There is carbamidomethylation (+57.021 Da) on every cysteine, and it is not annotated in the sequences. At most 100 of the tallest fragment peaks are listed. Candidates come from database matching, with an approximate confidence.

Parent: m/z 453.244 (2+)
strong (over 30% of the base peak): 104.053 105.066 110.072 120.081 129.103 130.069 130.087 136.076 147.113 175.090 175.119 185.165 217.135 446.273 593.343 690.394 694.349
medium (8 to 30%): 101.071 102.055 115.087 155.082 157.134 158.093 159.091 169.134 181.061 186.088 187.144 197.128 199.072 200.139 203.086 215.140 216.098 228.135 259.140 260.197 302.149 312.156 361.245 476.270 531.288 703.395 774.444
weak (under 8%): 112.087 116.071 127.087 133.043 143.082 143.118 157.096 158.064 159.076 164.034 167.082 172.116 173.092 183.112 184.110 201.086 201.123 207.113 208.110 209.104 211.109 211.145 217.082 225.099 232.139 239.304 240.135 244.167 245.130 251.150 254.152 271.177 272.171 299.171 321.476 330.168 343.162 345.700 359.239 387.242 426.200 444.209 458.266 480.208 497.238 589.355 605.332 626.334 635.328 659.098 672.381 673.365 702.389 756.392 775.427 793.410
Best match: MANLDTLK (99%)
Modifications: none
Chemical formula: C38H68N10O13S
Calculated monoisotopic mass: 904.4688 Da
Explained intensity: 29%
Bond coverage: 7 of 7
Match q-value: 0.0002
Protein: NADP-dependent malic enzyme (NCU03651, V5IL35)
Position in protein: 230-237
Species: Neurospora crassa
Measured neutral mass: 904.473 Da
Residues whose order the peaks leave open: none
Assignments:
ion	m/z
y1	147.113
y2	260.197
y3	361.245
y4	476.270
y5	589.355
y6	703.395
y7	774.444
b2	203.086
y1-H2O	129.103
y1-NH3	130.087
y4-H2O	458.266
a2	175.090
int. ANL	299.171
int. LDT-H2O	312.156
int. LDT	330.168
int. NLD	343.162
int. NLDT	444.209
Imm-M	104.053

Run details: The sample originates from Neurospora crassa. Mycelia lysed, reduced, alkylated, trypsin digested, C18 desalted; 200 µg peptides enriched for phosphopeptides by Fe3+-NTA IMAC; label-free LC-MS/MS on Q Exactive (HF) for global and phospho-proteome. Conditions of this sample: strain: FGSC 2489; genotype: wild type; medium: Vogel's salts, pre-grown on 2% sucrose; treatment: D-galacturonic acid + L-rhamnose; dose: 1 mM each; time: 2 minute. For digestion, trypsin was used.